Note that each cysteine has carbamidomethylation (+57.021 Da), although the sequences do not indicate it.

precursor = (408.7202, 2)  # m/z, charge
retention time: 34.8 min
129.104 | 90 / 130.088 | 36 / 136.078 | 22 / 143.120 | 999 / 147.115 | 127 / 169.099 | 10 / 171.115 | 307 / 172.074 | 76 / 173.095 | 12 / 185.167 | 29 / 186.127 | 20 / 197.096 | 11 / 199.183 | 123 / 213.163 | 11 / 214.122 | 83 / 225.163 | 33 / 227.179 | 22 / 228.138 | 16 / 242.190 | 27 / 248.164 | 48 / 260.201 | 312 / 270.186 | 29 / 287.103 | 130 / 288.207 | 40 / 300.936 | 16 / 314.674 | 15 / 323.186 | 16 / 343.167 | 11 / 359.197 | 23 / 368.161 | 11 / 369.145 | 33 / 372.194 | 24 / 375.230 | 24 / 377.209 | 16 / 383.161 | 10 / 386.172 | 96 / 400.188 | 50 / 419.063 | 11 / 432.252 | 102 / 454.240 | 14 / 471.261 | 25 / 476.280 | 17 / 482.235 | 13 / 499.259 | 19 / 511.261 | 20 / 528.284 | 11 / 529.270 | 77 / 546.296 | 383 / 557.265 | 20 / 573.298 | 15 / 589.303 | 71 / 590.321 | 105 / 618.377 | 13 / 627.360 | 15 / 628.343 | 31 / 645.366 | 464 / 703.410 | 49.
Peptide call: NVGEEIR (probable, 90%)
Elemental formula: C33H57N11O13
Calculated monoisotopic mass: 815.4137 Da
Error: +14.8 ppm
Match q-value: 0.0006
Source protein: Isopeptide-forming domain-containing fimbrial protein (MX635_12380, A0AAW8RHR4)
Protein positions: 1472-1478
Organism: Carnobacterium divergens
Neutral mass: 815.426 Da
Order not shown by the fragments: N1-V2, I6-R7
Annotated peaks: a(2)+ = 186.127, b(2)-NH3+ = 197.096, b(2)+ = 214.122, y(2)+ = 288.207, b(4)-NH3+ = 383.161, b(4)+ = 400.188, y(4)-H2O+ = 528.284, y(4)-NH3+ = 529.270, y(4)+ = 546.296

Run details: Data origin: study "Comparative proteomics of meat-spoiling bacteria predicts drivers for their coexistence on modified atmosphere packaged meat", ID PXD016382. Digestion was done with trypsin. Spectra were recorded on Q Exactive HF-X using HCD fragmentation.